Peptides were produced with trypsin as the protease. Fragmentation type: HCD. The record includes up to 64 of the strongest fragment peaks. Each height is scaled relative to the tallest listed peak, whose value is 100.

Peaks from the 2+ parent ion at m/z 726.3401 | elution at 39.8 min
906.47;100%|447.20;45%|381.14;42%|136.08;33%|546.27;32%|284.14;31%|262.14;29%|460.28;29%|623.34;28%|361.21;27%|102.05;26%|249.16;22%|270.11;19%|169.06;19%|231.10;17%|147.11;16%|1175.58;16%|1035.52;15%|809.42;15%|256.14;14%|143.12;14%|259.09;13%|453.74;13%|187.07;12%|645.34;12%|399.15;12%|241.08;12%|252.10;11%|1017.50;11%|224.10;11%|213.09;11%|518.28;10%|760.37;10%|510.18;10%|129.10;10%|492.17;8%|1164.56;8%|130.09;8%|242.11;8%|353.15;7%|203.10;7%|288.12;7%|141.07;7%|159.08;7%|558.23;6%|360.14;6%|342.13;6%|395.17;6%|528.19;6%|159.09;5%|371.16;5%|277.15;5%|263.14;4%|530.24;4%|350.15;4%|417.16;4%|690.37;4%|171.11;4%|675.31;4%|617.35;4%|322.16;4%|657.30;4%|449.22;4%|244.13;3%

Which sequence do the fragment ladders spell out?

The precursor at m/z 726.3401 with charge 2+ has a neutral mass of 1450.666 Da.

Reading the y ions from the C-terminus, with water plus a proton (19.018) as the start:
y1 147.11: +128.09 = K
y2 262.14: +115.03 = D
y3 361.21: +99.07 = V
y4 460.28: +99.07 = V
y5 623.34: +163.06 = Y
y6 809.42: +186.08 = W
y7 906.47: +97.05 = P
y8 1035.52: +129.05 = E
y9 1164.56: +129.04 = E
Beyond the last y ion, up to the whole peptide (MH+): 287.11 = possibly T + W

b series from the N-terminal end, starting value H+ (1.007):
b? 187.07: +186.06 = possibly W, or A + D, or E + G
b? 288.12: +101.05 = T
b? 417.16: +129.04 = E

From these steps alone: [186.06 Da]TEEPWYVVDK.

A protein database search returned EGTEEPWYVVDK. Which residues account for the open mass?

186.06 = EG (calculated 186.064)
The whole peptide comes to 1450.662 Da, against 1450.666 measured.

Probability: 99%
Fragment matches: a1 (102.05), y1-H2O (129.10), y1-NH3 (130.09), immonium Y (136.08), y1 (147.11), a2 (159.08), immonium W (159.09), b2-H2O (169.06), b2 (187.07), internal TE-CO (203.10), internal TE-H2O (213.09), internal TE (231.10), internal EE-H2O (241.08), y2-H2O (244.13), internal PW-CO (256.14), internal EE (259.09), y2 (262.14), internal YV (263.14), b3-H2O (270.11), internal PW (284.14), b3 (288.12), internal WY-CO (322.16), internal TEE-H2O (342.13), internal WY (350.15), internal TEE (360.14), y3 (361.21), b4-H2O (399.15), b4 (417.16), internal PWY (447.20), internal WYV (449.22), y7^2 (453.74), y4 (460.28), b5-H2O (528.19), internal PWYV (546.27), y5 (623.34), internal PWYVV (645.34), internal PWYVVD (760.37), y6 (809.42), y7 (906.47), y8-H2O (1017.50), y8 (1035.52), y9 (1164.56)